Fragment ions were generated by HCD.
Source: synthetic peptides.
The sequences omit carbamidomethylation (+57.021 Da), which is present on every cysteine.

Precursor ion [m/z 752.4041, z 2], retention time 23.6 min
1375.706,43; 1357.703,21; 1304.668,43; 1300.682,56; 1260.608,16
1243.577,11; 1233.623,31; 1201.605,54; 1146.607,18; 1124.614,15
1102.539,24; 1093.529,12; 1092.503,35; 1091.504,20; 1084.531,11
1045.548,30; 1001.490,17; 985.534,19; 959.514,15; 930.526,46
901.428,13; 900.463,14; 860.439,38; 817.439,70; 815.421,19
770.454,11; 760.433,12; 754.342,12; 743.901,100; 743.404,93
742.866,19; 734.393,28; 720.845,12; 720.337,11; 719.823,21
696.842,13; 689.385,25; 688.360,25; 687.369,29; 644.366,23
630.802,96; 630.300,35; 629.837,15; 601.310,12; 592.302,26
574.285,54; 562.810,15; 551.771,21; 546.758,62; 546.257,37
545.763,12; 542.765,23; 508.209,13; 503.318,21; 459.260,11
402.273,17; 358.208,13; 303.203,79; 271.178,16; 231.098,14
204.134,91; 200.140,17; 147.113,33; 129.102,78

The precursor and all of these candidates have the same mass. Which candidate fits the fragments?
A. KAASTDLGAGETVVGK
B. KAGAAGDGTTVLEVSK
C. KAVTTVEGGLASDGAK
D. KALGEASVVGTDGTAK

Selected: A, KAASTDLGAGETVVGK.

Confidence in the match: 99%
Fragment annotation:
ion	m/z
y1	147.113
y2	204.134
y3	303.203
y4	402.273
y5	503.318
y7	689.385
y8	760.433
y9	817.439
y10	930.526
y11	1045.548
y12	1146.607
y13	1233.623
y14	1304.668
y15	1375.706
y15^2	688.360
b2	200.140
b3	271.178
b4	358.208
b5	459.260
b6	574.285
b7	687.369
b9	815.421
b11	1001.490
b12	1102.539
b12^2	551.771
b13	1201.605
b13^2	601.310
b14	1300.682
b15	1357.703
y1-H2O	129.102
b12-H2O	1084.531
b12-H2O^2	542.765
b13-H2O^2	592.302
p-H2O^2	743.404
p-NH3^2	743.901
int ET	231.098